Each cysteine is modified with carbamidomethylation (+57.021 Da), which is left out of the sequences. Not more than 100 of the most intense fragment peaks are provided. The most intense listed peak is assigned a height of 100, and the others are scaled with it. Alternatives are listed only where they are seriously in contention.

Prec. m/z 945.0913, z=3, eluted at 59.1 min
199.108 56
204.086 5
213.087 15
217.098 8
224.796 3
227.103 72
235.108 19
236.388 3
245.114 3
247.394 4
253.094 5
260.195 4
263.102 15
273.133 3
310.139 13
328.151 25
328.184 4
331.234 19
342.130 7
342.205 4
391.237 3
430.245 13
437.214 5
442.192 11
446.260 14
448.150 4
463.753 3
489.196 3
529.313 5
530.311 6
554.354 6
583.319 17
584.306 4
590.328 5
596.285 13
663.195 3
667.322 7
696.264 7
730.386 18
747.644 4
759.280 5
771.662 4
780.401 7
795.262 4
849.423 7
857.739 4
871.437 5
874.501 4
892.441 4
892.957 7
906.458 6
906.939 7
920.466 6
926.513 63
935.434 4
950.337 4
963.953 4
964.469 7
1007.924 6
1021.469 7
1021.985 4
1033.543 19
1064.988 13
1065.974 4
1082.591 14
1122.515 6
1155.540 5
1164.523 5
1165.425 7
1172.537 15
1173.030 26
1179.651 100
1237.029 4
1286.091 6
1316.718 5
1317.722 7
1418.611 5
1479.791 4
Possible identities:
1. FDPETNSDDACTYHPGVPVFHDALK at M+1 (more likely than not, 65%)
2. FDPETN(+0.98)SDDACTYHPGVPVFHDALK (less likely, 25%)
The 1 Da shift has two readings: isotope or deamidation.
Measured neutral mass: 2832.252 Da (M+1 peak)
Peaks accounted for under the best match:
260.195 y2
331.234 y3
446.260 y4
583.319 y5
730.386 y6
926.513 y8
463.753 y8++
1082.591 y10
1179.651 y11
590.328 y11++
1316.718 y12
1479.791 y13
906.458 y16++
963.953 y17++
1021.469 y18++
1064.988 y19++
1172.537 y21++
263.102 b2
489.196 b4
235.108 a2
199.108 internal PE-CO
213.087 internal DP
227.103 internal PE
253.094 internal HD
310.139 internal PET-H2O
328.151 internal PET
342.130 internal DPE
437.214 internal HDAL
442.192 internal PETN
448.150 internal DACT
596.285 internal PVFHD
667.322 internal PVFHDA
1173.030 y21++ isotope
1317.722 y12 isotope

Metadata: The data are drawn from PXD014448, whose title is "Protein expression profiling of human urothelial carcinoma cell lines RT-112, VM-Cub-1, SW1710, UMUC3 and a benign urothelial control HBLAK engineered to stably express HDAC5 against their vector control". Biological source: Homo sapiens. Recorded for this sample: strain: RT-112; material: cultured cells; genotype: empty vector control; health: urothelial carcinoma; medium: DMEM GlutaMAX with 10% fetal calf serum. Digestion protease: trypsin. Instrument: Q Exactive (fragmentation by HCD).